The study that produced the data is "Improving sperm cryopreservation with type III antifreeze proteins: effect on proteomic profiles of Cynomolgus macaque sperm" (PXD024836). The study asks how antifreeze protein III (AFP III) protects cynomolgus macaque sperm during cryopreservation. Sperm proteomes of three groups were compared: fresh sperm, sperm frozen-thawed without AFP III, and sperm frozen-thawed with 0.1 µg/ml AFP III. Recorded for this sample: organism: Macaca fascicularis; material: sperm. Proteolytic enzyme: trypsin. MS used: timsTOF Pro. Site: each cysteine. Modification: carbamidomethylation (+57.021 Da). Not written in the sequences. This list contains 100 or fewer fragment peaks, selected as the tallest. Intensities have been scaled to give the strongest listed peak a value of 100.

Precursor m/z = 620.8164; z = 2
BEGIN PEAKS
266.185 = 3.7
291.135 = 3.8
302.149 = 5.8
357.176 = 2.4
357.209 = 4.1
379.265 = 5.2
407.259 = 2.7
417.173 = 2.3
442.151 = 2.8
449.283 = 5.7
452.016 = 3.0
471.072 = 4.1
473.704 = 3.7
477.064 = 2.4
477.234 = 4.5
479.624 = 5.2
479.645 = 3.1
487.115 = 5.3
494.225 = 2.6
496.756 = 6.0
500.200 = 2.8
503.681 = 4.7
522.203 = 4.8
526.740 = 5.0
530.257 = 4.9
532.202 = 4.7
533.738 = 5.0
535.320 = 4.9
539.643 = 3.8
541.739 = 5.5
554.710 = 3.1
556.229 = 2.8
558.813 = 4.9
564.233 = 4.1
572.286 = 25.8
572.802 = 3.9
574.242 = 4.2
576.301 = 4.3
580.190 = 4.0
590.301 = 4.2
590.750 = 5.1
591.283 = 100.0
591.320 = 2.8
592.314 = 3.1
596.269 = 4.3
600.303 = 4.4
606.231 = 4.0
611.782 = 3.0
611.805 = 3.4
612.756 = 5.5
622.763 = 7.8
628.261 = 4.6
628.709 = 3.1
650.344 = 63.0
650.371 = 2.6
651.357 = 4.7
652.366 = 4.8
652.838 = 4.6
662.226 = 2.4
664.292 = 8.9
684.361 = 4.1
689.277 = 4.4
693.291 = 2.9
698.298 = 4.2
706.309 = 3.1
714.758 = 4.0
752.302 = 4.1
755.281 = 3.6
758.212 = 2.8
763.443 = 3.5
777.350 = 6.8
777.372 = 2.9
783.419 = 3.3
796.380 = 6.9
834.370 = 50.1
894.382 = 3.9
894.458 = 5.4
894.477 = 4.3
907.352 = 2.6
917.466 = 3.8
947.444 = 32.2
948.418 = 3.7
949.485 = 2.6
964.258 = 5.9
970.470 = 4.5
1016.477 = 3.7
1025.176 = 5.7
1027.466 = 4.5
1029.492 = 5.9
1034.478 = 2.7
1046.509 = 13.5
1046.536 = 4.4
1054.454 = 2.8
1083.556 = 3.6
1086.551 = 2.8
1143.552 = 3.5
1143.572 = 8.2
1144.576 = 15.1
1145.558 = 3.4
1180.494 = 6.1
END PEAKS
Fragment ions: y4 494.225 | y5 +P 591.283 | y6 +D 706.309 | y7 +A 777.350 | y8 +G 834.370 | y9 +L 947.444 | y10 +V 1046.536 | y11 +P 1143.572 | y11++ 572.286 | b4 407.259 | b6 +GA 535.320 | b7 +D 650.344 | b9 +PF 894.477 | y6-NH3 689.277 | y10-NH3 1029.492 | a3 266.185 | a4 379.265 | prec-H2O++ 611.805 | int PFG 302.149 | int LGAD 357.176 | int DPFG 417.173
Best candidate: PPVLGADPFGDR 0.99
PTMs: none | Formula: C56H85N15O17 | Bonds covered: 9 of 11 | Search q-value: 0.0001 | Measured neutral mass: 1239.618 Da | Stretches of unproven order: G10-R12